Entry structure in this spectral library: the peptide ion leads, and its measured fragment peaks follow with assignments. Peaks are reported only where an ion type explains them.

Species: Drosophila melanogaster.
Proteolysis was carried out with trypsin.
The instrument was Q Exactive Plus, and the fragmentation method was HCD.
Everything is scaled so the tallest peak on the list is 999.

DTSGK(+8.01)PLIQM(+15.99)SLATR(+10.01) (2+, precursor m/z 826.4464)
185.128 46 y1
189.087 30 a2
217.082 59 b2
263.159 37 int SGK(+8.01)-18
281.170 246 int SGK(+8.01)
286.104 72 b3-18
343.125 120 b4-18
357.213 36 y3
361.135 69 b4
479.234 50 b5-18
497.245 132 b5
557.329 31 y5
578.327 90 y10^2+
646.382 60 y11^2+
704.366 38 y6
707.386 41 b7
718.408 105 y13^2+
736.931 38 y14-64^2+
768.426 31 y7-64
768.934 109 y14^2+
794.445 772 p-64^2+
817.443 104 p-18^2+
820.471 43 b8
832.423 111 y7
945.507 83 y8
1091.646 408 y10-64
1155.644 999 y10
Chance of being right: 0.99

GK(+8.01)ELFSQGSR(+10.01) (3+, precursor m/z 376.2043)
84.045 292 E-18 immonium
86.097 721 L/I immonium
101.072 198 Q immonium
120.081 991 F immonium
185.128 208 y1
194.138 165 b2
198.088 43 int SQ-18
215.139 48 int EL-28
216.098 67 int SQ
220.118 97 y4-18^2+
220.610 47 y4-17^2+
243.134 60 int EL
264.125 93 y5-17^2+
272.160 63 y2
272.639 50 y5^2+
305.170 72 b3-18
323.180 81 b3
329.181 999 y3
408.270 55 a4
436.265 180 b4
440.213 294 y4-17
457.240 315 y4
526.261 58 y5-18
527.245 137 y5-17
544.272 326 y5
583.335 104 b5
Chance of being right: 0.99